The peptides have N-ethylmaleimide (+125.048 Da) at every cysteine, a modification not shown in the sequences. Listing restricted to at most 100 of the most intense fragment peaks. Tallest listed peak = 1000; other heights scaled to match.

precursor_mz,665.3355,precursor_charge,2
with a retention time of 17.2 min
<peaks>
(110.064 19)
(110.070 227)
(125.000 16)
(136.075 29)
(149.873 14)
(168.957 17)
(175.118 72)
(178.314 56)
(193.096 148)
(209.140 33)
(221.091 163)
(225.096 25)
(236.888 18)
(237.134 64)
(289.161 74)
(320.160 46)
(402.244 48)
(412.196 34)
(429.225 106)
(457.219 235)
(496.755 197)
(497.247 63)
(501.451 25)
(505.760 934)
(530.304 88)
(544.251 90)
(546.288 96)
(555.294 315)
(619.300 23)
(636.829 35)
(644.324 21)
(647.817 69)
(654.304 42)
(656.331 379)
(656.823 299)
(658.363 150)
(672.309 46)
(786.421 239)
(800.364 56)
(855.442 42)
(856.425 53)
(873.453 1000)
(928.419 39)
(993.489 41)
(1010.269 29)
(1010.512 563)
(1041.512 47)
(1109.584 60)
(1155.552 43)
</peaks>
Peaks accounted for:
175.118: y1
289.161: y2
402.244: y3
530.304: y4
658.363: y5
786.421: y6
873.453: y7
1010.512: y8
505.760: y8++
1109.584: y9
555.294: y9++
636.829: y10++
221.091: b2
320.160: b3
457.219: b4
544.251: b5
672.309: b6
800.364: b7
928.419: b8
1041.512: b9
1155.552: b10
855.442: y7-H2O
856.425: y7-NH3
993.489: y8-NH3
496.755: y8-H2O++
497.247: y8-NH3++
546.288: y9-H2O++
654.304: b6-H2O
193.096: a2
429.225: a4
656.331: prec-H2O++
656.823: prec-NH3++
209.140: VH-CO internal
225.096: HS internal
237.134: VH internal
110.070: immonium H
136.075: immonium Y
ID: GYVHSQQQLNR
Confidence: 99%
Other contenders: nothing close
Theoretical neutral mass: 1328.6585 Da
Mass error: -1.6 ppm
Matched intensity: 95%

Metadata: Species listed for the study: Yarrowia lipolytica and Rhodotorula toruloides. Sample details: strain: IFO0880; material: cells; method: label-free data-dependent acquisition, Orbitrap Fusion Lumos. The digestion used trypsin. Fragmentation type: HCD.